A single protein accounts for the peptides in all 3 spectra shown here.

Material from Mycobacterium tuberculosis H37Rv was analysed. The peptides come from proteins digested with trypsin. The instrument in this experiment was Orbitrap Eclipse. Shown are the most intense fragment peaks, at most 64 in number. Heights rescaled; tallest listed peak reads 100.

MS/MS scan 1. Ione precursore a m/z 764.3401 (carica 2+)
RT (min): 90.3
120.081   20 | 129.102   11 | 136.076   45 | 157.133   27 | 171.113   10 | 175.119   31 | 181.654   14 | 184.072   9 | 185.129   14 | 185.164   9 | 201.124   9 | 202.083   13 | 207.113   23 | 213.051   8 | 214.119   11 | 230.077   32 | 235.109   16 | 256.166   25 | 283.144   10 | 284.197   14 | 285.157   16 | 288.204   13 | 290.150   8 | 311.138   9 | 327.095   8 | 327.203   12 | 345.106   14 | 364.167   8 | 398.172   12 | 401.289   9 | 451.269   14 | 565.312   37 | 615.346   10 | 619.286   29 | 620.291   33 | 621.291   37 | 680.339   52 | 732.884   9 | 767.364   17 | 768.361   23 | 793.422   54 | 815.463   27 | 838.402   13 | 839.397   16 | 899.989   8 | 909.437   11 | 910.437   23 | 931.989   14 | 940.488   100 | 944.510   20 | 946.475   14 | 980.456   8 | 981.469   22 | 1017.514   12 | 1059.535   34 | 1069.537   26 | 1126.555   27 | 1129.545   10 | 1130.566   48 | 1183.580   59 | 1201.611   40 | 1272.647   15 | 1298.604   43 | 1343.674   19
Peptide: NDDGGEFLDNYLR 99%
Peaks accounted for:
* 120.08 = immonium F
* 136.08 = immonium Y
* 175.12 = y1
* 202.08 = a2
* 213.05 = b2-NH3
* 230.08 = b2
* 288.20 = y2
* 327.10 = b3-H2O
* 345.11 = b3
* 451.27 = y3
* 565.31 = y4
* 680.34 = y5
* 793.42 = y6
* 940.49 = y7
* 1069.54 = y8
* 1126.56 = y9
* 1183.58 = y10
* 1298.60 = y11
Likely co-fragmented peptide: AIAAAADEGELDLLR, 2+, precursor 764.41. Ions: b2 185.13, b3 256.17, b4 327.20, y3 401.29, y7 815.46, y8 944.51, y9 1059.54, y10 1130.57, y11 1201.61, y12 1272.65

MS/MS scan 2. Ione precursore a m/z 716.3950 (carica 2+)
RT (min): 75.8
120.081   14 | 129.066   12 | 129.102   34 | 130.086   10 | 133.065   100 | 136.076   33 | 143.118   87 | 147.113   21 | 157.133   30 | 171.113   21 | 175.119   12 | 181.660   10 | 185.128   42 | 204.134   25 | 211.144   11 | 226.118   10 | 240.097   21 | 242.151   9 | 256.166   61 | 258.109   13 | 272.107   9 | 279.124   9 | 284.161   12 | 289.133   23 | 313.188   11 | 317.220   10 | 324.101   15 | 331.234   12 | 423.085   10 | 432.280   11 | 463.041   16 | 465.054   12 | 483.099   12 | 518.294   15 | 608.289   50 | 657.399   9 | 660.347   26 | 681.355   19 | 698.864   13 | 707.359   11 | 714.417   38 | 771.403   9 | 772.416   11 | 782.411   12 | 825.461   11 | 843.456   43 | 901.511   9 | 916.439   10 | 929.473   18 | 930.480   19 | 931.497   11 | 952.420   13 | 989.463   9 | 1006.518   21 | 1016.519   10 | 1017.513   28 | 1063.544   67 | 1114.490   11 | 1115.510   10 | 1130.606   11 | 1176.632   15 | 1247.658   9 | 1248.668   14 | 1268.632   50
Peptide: LAALGYEGPQTALK 99%
Peaks accounted for:
* 129.10 = y1-H2O
* 130.09 = y1-NH3
* 136.08 = immonium Y
* 147.11 = y1
* 157.13 = a2
* 185.13 = b2
* 242.15 = internal ALG
* 256.17 = b3
* 313.19 = internal AALG
* 331.23 = y3
* 432.28 = y4
* 657.40 = y6
* 714.42 = y7
* 843.46 = y8
* 1006.52 = y9
* 1063.54 = y10
* 1176.63 = y11
* 1247.66 = y12
* 1248.67 = y12 13C
Likely co-fragmented peptide: GIEQYC[Carbamidomethyl]KPGANFTYNSIGK, 3+, precursor 716.35. Ions: b2 171.11, y2 204.13, y3 317.22, y5 518.29, y6 681.36, y8 929.47, y12 1268.63

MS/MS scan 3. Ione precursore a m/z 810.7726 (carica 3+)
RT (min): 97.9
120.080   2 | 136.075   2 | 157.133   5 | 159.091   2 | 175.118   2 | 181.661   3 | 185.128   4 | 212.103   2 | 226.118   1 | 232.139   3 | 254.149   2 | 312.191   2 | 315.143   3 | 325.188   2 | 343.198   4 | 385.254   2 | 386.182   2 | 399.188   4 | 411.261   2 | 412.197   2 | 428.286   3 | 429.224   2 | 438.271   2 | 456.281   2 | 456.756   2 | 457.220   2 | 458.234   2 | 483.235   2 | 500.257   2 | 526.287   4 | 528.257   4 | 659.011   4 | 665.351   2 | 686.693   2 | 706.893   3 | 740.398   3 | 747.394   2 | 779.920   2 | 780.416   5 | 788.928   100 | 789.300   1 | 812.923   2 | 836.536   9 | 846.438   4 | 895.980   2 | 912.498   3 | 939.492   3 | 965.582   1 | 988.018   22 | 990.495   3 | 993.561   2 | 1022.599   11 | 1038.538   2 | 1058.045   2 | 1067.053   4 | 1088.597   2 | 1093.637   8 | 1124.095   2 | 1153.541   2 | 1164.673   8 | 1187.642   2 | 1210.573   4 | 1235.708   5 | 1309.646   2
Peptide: ALLGTPSVDPPLELDANLRPEGR 99%
Peaks accounted for:
* 157.13 = a2
* 175.12 = y1
* 185.13 = b2
* 232.14 = y2
* 399.19 = internal PSVD
* 428.29 = a5
* 438.27 = b5-H2O
* 456.28 = b5
* 456.76 = y8 2+
* 458.23 = y4
* 665.35 = internal PPLELD
* 740.40 = y13 2+
* 779.92 = y14-H2O 2+
* 780.42 = y14-NH3 2+
* 788.93 = y14 2+
* 846.44 = y15 2+
* 895.98 = y16 2+
* 912.50 = y8
* 939.49 = y17 2+
* 988.02 = y18 2+
* 1038.54 = y19 2+
* 1058.05 = y20-H2O 2+
* 1067.05 = y20 2+
Likely co-fragmented peptide: AGWAAAAGEPLLQPLR, 2+, precursor 810.95. Ions: b3 315.14, y3 385.25, b4 386.18, b5 457.22, b6 528.26, y7 836.54, y8 965.58, y9 1022.60, y10 1093.64, y11 1164.67, y12 1235.71

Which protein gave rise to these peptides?
Bifunctional glutamine synthetase adenylyltransferase/adenylyl-removing enzyme (glnE, P9WN27).

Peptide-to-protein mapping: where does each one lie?
LAALGYEGPQTALK (511-524), ALLGTPSVDPPLELDANLRPEGR (761-783), NDDGGEFLDNYLR (967-979).

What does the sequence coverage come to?
Together they cover 50 out of 994 residues (5%).